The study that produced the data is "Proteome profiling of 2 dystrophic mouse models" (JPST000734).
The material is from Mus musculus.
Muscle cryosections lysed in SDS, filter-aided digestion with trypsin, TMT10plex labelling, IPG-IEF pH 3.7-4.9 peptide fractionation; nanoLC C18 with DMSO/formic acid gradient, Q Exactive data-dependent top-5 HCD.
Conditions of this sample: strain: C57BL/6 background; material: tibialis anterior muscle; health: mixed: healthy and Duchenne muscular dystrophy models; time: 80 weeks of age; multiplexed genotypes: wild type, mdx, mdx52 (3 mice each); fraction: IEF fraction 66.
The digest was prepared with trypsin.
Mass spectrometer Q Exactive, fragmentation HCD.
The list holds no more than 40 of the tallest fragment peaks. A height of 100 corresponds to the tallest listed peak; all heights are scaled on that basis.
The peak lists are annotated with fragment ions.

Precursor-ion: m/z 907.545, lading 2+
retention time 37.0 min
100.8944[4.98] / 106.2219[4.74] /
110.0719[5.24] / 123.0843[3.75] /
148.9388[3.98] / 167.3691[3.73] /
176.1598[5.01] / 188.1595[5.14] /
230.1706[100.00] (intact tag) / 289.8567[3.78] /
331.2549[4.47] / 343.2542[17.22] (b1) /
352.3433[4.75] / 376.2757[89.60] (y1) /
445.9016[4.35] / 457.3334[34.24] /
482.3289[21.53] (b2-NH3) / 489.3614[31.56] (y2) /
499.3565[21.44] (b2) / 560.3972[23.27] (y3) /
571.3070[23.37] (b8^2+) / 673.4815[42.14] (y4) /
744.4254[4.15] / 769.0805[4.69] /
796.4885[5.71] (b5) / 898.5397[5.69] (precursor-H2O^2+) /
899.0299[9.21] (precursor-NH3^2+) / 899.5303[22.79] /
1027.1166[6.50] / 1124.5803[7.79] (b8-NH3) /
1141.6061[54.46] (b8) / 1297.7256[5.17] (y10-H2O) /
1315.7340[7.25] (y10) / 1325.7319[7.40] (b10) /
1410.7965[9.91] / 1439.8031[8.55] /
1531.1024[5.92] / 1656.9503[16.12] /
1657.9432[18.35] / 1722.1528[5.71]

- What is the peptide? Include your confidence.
  [TMT6plex]-LRPAETEDIAIK[TMT6plex] 0.99

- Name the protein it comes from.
  ATP-binding cassette sub-family C member 9 (Abcc9, P70170), residues 659 to 670.